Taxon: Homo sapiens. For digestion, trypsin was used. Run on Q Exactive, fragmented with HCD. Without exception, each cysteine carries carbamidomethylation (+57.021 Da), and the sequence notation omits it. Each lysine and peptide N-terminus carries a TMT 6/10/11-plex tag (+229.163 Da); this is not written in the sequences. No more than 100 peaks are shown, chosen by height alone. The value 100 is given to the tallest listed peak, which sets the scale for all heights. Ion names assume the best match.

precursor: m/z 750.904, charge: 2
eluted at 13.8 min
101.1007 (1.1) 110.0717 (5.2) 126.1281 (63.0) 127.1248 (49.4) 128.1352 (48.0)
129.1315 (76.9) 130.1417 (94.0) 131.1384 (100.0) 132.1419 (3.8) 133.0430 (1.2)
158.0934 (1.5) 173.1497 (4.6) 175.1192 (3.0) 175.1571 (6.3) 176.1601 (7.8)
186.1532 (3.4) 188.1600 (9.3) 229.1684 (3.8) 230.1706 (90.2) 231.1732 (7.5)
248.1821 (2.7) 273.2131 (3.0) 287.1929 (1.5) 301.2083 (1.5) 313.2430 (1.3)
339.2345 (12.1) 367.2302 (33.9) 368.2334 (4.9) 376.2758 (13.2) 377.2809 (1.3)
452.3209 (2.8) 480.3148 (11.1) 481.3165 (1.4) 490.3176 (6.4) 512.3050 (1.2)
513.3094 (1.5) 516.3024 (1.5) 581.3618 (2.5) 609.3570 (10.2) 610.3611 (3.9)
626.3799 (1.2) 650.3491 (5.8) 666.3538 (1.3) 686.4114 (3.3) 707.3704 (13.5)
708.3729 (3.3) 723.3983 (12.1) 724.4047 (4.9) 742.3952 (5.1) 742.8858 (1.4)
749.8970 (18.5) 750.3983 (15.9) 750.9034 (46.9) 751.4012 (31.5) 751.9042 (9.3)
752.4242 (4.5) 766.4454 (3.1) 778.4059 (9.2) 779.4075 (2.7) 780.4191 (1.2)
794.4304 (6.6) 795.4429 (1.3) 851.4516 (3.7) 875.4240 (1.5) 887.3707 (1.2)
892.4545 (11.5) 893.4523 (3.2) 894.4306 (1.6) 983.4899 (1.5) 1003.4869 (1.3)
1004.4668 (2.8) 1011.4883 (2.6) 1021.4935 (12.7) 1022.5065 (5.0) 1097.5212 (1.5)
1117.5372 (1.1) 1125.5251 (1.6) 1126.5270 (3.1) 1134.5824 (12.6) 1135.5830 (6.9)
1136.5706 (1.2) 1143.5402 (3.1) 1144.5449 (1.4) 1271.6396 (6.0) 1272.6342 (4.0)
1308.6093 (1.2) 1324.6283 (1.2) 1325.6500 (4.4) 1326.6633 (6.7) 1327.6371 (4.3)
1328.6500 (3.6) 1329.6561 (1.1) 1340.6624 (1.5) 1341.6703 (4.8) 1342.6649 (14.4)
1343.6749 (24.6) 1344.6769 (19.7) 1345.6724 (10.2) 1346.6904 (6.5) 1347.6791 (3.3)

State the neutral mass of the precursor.
1499.793 Da, which is the difference m/z − 1.00728 multiplied by 2.

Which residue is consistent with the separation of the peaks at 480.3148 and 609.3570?
The distance between the peaks is 129.0422, which fits the residue mass of glutamate (E), 129.0426.

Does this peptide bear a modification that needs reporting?
None to report.

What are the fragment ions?
| m/z | ion |
|---|---|
| 376.2758 | y1 |
| 490.3176 | y2 |
| 650.3491 | y3 |
| 707.3704 | y4 |
| 778.4059 | y5 |
| 892.4545 | y6 |
| 1021.4935 | y7 |
| 1134.5824 | y8 |
| 367.2302 | b1 |
| 480.3148 | b2 |
| 609.3570 | b3 |
| 723.3983 | b4 |
| 794.4304 | b5 |
| 851.4516 | b6 |
| 1011.4883 | b7 |
| 1125.5251 | b8 |
| 875.4240 | y6-NH3 |
| 1003.4869 | y7-H2O |
| 1004.4668 | y7-NH3 |
| 1117.5372 | y8-NH3 |
| 339.2345 | a1 |
| 452.3209 | a2 |
| 581.3618 | a3 |
| 766.4454 | a5 |
| 983.4899 | a7 |
| 742.3952 | parent-NH3^2+ |
| 750.9034 | parent^2+ |
| 110.0717 | H immonium |
| 133.0430 | C(cam) immonium |
| 230.1706 | whole tag |
| 126.1281 | reporter |
| 127.1248 | reporter |
| 128.1352 | reporter |
| 129.1315 | reporter |
| 130.1417 | reporter |
| 131.1384 | reporter |
| 132.1419 | reporter isotope |
| 231.1732 | whole tag isotope |
| 368.2334 | b1 isotope |
| 377.2809 | y1 isotope |
| 481.3165 | b2 isotope |
| 610.3611 | b3 isotope |
| 708.3729 | y4 isotope |
| 724.4047 | b4 isotope |
| 751.4012 | parent^2+ isotope |
| 751.9042 | parent^2+ 2nd isotope |
| 779.4075 | y5 isotope |
| 893.4523 | y6 isotope |
| 1135.5830 | y8 isotope |

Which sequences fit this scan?
- HLENAGCNK	confident

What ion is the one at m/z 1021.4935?
The ion at m/z 1021.4935 is y7, corresponding to the last 7 residues (ENAGCNK), charge 1+.

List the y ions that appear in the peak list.
y1, y2, y3, y4, y5, y6, y7 and y8.

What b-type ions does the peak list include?
b1, b2, b3, b4, b5, b6, b7 and b8.

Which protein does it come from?
Plastin-2 (LCP1, P13796), residues 277 to 285.